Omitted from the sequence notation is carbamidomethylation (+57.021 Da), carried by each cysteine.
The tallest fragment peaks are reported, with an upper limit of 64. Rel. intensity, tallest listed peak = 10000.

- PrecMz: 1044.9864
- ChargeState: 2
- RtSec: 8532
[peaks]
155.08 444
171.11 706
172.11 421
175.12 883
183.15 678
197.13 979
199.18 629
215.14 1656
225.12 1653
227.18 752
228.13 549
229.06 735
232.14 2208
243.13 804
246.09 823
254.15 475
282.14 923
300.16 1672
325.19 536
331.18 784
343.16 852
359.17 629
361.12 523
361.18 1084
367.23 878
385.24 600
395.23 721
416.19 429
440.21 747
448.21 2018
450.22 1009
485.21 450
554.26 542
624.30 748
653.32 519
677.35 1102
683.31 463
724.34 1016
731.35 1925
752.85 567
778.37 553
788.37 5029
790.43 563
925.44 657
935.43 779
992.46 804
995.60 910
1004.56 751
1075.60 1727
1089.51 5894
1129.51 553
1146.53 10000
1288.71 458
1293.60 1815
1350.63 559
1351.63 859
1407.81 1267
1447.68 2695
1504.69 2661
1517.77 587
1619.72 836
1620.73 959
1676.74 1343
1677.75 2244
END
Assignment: EIGLGDGPGFGPGFGPWSEGR
Conf.: 90%
Molecular formula: C95H133N25O29
Backbone bonds with an ion: 18 of 20
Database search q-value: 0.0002
Protein's organism: Sparus aurata
Assigned peaks:
155.08 → internal GP
171.11 → internal IG
175.12 → y1
215.14 → a2
225.12 → b2-H2O
228.13 → internal GLG
232.14 → y2
243.13 → b2
282.14 → b3-H2O
300.16 → b3
343.16 → internal GLGD
359.17 → internal GPGF
361.18 → y3
395.23 → b4-H2O
448.21 → y4
624.30 → b7-H2O
724.34 → y14++
731.35 → y6
752.85 → y15++
778.37 → b9-H2O
788.37 → y7
925.44 → b10-H2O
935.43 → y8
992.46 → y9
1089.51 → y10
1129.51 → y11-NH3
1146.53 → y11
1293.60 → y12
1350.63 → y13
1351.63 → y13 isotope
1447.68 → y14
1504.69 → y15
1619.72 → y16
1620.73 → y16 isotope
1676.74 → y17
1677.75 → y17 isotope
Probable co-eluting peptide: NMDPLNDNVATLLNLSTDK/2 at m/z 1044.52, with b2 246.09, b3 361.12, y4 450.22, y6 677.35, y7 790.43, y9 1004.56, y10 1075.60, y12 1288.71, y14 1517.77

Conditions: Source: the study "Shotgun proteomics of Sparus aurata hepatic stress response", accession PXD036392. The sample derives from Sparus aurata. The sample: material: liver; trial: hypoxia; time: 48 h. Protein cleavage by trypsin. Instrument = Q Exactive.